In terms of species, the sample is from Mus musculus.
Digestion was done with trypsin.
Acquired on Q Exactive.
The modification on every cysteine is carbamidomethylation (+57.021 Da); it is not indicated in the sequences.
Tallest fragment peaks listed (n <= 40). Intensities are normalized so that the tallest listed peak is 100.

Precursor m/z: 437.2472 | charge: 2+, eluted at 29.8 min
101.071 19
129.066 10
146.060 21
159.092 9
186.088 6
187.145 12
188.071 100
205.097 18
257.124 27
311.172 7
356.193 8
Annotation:
| m/z | ion |
|---|---|
| 205.097 | y1 +W |
| 129.066 | b2 +AG |
| 257.124 | b3 +Q |
| 356.193 | b4 +V |
| 101.071 | a2 |
| 159.092 | imm W |
Likeliest peptide: AGQVVTIW (prob. 0.99)
Explained intensity: 39% | Measured neutral mass: 872.480 Da | Termini: one end was not made by the enzyme